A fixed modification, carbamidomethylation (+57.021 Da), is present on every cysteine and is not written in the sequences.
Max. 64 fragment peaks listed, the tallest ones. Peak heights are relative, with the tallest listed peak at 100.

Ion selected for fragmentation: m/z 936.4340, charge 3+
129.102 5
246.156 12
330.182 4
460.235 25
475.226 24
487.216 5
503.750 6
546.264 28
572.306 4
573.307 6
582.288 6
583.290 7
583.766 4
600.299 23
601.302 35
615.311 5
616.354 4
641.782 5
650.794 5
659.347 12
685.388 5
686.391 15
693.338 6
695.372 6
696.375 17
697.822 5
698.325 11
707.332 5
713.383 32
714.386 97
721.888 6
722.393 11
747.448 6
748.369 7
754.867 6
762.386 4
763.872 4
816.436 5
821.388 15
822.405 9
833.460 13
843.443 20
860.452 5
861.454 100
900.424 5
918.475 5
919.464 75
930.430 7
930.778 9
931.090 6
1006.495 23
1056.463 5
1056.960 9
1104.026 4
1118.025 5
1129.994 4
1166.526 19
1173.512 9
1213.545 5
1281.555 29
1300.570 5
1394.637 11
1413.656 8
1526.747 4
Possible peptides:
- TKSVSSMSEFESLLDCSPYLAGGDAR	0.90
PTMs: only the fixed ones
Elemental formula: C118H187N31O44S2
Error: +0.4 ppm
Matched intensity: 41%
Bond coverage: 12 of 25
Fragment matches: [(246.156, "y2"), (460.235, "y9^2"), (475.226, "y5"), (503.750, "y10^2"), (546.264, "y6"), (572.306, "b6-H2O"), (583.766, "y11^2"), (641.782, "b12-H2O^2"), (650.794, "b12^2"), (659.347, "y7"), (697.822, "y13^2"), (698.325, "b13-H2O^2"), (707.332, "b13^2"), (754.867, "b14-H2O^2"), (763.872, "b14^2"), (821.388, "b15^2"), (822.405, "y8"), (919.464, "y9"), (930.430, "parent-H2O^3"), (1006.495, "y10"), (1166.526, "y11"), (1213.545, "b11"), (1281.555, "y12"), (1300.570, "b12"), (1394.637, "y13"), (1413.656, "b13"), (1526.747, "b14")]

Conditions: Precursors were fragmented using HCD. Origin: chemical peptide synthesis.